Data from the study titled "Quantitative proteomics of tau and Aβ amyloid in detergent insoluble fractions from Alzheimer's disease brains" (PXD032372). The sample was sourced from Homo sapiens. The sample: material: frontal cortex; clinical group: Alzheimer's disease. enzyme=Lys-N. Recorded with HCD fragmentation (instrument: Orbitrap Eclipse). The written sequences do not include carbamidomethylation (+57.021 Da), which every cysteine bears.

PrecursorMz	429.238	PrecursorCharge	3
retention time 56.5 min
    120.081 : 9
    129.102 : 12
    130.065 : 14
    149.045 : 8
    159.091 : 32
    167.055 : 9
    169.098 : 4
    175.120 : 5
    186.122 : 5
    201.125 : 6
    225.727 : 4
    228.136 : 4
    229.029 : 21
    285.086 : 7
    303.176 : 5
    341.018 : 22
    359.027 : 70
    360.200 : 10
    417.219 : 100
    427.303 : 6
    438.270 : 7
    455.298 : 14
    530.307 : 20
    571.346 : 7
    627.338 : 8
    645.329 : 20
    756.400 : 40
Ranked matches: {"KLNVWDIGGQR": "confident, 99%"}
Formula: C57H92N18O16
Taxon: Homo sapiens
Precursor neutral mass: 1284.692 Da
Residues the ladder does not order: K1-V4
Matched peaks: [(175.120, "y1"), (303.176, "y2"), (360.200, "y3"), (417.219, "y4"), (530.307, "y5"), (645.329, "y6"), (455.298, "b4"), (756.400, "b6"), (438.270, "b4-NH3"), (427.303, "a4"), (228.136, "int. LN"), (159.091, "immonium W")]